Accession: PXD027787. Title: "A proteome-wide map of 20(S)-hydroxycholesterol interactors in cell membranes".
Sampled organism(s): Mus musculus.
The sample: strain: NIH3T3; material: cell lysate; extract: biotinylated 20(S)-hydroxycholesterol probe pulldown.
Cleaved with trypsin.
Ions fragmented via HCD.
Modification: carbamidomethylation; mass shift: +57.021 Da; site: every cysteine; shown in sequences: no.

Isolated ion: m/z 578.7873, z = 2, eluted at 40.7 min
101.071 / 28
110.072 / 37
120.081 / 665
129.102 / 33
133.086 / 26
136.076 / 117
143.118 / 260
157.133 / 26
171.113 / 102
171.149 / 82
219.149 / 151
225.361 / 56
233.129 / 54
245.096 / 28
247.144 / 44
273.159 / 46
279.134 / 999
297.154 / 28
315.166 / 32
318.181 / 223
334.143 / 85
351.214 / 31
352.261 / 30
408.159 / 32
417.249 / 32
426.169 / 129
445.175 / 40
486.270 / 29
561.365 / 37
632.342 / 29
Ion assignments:
279.134 → y2
426.169 → y3
171.113 → b2
318.181 → b3
417.249 → b4
632.342 → b6
408.159 → y3-H2O
143.118 → a2
219.149 → int(FV-CO)
245.096 → int(M(ox)P)
247.144 → int(FV)
297.154 → int(VQS-H2O)
315.166 → int(VQS)
334.143 → int(SVM(ox))
101.071 → imm Q
120.081 → imm F
136.076 → imm Y
Candidate: GIFVQSVM(ox)PY
ID confidence: 0.99
Formula: C54H81N11O15S
Monoisotopic mass: 1155.5634 Da
Mass error: -2.9 ppm
Cleavages seen: 6 of 9
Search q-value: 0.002
Protein's organism: Mus musculus
Cleavage: one end was not made by the enzyme
Residues whose order the peaks leave open: G1-I2, Q5-S6, P9-Y10